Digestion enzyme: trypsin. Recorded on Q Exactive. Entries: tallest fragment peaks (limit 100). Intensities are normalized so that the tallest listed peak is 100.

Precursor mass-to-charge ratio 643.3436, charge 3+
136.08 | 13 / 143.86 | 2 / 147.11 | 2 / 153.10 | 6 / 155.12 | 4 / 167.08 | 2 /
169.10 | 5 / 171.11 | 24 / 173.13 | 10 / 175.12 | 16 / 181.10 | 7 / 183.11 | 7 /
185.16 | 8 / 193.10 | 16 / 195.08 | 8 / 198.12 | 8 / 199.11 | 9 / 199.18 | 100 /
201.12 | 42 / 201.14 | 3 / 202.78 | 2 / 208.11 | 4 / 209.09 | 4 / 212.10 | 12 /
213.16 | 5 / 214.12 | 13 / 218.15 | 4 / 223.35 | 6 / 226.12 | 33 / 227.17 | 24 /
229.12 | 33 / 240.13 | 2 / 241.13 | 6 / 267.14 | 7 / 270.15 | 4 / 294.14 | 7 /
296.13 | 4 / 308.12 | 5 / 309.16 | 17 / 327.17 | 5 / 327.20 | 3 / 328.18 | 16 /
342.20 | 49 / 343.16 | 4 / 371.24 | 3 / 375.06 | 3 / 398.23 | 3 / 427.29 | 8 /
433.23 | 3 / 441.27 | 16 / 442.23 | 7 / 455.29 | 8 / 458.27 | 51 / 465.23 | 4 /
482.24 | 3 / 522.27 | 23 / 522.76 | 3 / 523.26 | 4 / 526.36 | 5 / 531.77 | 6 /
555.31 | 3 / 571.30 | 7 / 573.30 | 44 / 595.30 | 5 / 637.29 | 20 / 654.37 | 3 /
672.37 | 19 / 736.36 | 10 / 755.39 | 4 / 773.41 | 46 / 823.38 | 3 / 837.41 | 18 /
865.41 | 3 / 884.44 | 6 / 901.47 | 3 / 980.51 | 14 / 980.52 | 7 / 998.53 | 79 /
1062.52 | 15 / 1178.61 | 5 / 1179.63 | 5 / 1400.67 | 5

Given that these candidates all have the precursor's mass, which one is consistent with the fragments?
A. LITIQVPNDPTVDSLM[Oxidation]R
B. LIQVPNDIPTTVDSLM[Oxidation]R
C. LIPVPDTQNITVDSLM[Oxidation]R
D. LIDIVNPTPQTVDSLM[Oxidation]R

D, which is LIDIVNPTPQTVDSLM[Oxidation]R.

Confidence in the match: 99%
Peak labels: y1 = 175.12 | y4 = 522.27 | y5 = 637.29 | y6 = 736.36 | y7 = 837.41 | y9 = 1062.52 | y9++ = 531.77 | b2 = 227.17 | b3 = 342.20 | b4 = 455.29 | y4-CH4SO = 458.27 | y5-CH4SO = 573.30 | y6-CH4SO = 672.37 | y7-CH4SO = 773.41 | y8-CH4SO = 901.47 | y9-CH4SO = 998.53 | y9-H2O++ = 522.76 | a2 = 199.18 | a4 = 427.29 | internal-TPQ-H2O = 309.16 | internal-TPQ = 327.17 | internal-IVN = 327.20 | internal-DIV = 328.18 | internal-IDIV = 441.27 | internal-DIVN = 442.23